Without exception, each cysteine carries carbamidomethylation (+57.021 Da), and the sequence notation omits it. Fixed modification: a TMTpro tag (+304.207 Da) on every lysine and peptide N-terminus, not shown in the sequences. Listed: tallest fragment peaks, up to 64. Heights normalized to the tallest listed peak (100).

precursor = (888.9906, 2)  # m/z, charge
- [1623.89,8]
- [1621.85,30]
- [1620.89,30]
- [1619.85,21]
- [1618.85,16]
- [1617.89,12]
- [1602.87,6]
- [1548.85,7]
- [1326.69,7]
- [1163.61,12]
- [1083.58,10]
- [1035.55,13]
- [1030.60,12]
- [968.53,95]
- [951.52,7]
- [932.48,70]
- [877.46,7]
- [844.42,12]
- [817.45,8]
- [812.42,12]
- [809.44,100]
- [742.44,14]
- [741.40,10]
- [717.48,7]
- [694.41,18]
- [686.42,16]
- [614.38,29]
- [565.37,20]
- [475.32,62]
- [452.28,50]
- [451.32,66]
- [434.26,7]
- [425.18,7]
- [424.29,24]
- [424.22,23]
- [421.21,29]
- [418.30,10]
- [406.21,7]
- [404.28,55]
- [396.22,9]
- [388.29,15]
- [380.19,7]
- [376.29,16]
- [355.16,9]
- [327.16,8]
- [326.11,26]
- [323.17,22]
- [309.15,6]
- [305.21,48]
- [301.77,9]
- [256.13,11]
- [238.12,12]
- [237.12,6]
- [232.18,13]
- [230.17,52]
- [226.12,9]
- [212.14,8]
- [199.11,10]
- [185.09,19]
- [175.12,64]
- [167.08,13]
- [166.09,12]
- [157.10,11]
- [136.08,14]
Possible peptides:
  FLEDPEQYK (0.99)
PTMs: only the fixed ones
Chemical formula: C70[13C]14H127N13[15N]4O24
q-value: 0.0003
Residues the ladder does not order: P5-E6
Matched peaks:
451.32 y1
614.38 y2
742.44 y3
968.53 y5
452.28 b1
565.37 b2
694.41 b3
809.44 b4
424.29 a1
355.16 int. PEQ
136.08 imm Y
305.21 whole tag

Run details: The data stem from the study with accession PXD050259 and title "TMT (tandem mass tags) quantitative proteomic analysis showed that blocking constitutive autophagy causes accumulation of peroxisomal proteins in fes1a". The sample is from Arabidopsis thaliana. The sample: material: seedlings; medium: MS solid medium. The proteins underwent trypsin digestion. Precursors were fragmented using HCD; instrument: Q Exactive HF.